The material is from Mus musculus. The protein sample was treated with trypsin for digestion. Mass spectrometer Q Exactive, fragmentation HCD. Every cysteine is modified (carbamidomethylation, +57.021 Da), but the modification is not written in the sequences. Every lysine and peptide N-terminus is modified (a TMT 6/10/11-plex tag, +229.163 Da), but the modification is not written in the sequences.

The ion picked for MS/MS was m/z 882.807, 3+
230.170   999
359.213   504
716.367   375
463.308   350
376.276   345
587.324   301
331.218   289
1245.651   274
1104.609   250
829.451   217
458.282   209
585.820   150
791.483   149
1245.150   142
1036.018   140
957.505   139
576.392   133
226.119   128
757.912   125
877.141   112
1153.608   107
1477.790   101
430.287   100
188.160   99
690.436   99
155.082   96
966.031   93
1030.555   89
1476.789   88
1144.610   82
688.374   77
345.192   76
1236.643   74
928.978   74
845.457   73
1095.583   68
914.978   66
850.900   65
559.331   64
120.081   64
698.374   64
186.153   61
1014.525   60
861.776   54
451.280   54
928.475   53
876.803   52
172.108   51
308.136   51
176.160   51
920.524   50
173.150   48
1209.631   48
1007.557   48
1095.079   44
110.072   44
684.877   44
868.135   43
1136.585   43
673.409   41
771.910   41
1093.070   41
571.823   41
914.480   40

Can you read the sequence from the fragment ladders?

The neutral mass is 2645.399 Da for the 3+ precursor at m/z 882.807.

For the y series, read from the C-terminus and start from water plus a proton (19.018):
y1 376.276: +357.258 = K(+229.16)
y2 463.308: +87.032 = S
y3 576.392: +113.084 = L/I
y4 690.436: +114.044 = N
y5 791.483: +101.047 = T
y6 920.524: +129.041 = E
y7 1007.557: +87.033 = S
y8 1104.609: +97.052 = P
y? 1476.789: +372.180 = a gap that this step does not resolve
Difference between MH+ and the last y ion: 1169.62 = a gap that this step does not resolve

The b ions, taken from the N-terminus, build up from a proton (1.007):
b1 359.213: +358.206 = E with the terminal +229.16
b2 458.282: +99.069 = V
b3 587.324: +129.042 = E
b4 716.367: +129.043 = E
b5 829.451: +113.084 = L/I
b6 957.505: +128.054 = Q
b7 1014.525: +57.020 = G

The complement of y 1476.789 lies 156.10 from b 1014.525: R

That gives EVEELQGR<gap 372.180>PSETNLSK; these steps do not settle the rest. Mass does not tell L from I, so L stands for either.

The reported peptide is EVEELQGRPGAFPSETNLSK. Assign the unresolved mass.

Gap 372.180 -> PGAF (372.180)
Peptide mass: 2645.407 Da (calculated).

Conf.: 0.99
Fragment ions: 120.081 (imm(F)) | 155.082 (PG internal) | 226.119 (PGA internal) | 230.170 (intact tag) | 331.218 (a1) | 359.213 (b1) | 376.276 (y1) | 430.287 (a2) | 458.282 (b2) | 463.308 (y2) | 559.331 (a3) | 576.392 (y3) | 585.820 (b8(2+)) | 587.324 (b3) | 673.409 (y4-NH3) | 688.374 (a4) | 690.436 (y4) | 698.374 (b11(2+)) | 716.367 (b4) | 771.910 (b12(2+)) | 791.483 (y5) | 829.451 (b5) | 845.457 (y14(2+)) | 876.803 (parent-H2O(3+)) | 877.141 (parent-NH3(3+)) | 920.524 (y6) | 928.475 (b15(2+)) | 928.978 (b15(2+) isotope) | 957.505 (b6) | 966.031 (y16(2+)) | 1007.557 (y7) | 1014.525 (b7) | 1030.555 (y17(2+)) | 1036.018 (b17(2+)) | 1095.079 (y18(2+)) | 1095.583 (y18(2+) isotope) | 1104.609 (y8) | 1144.610 (y19(2+)) | 1153.608 (b8-NH3) | 1476.789 (y12) | 1477.790 (y12 isotope)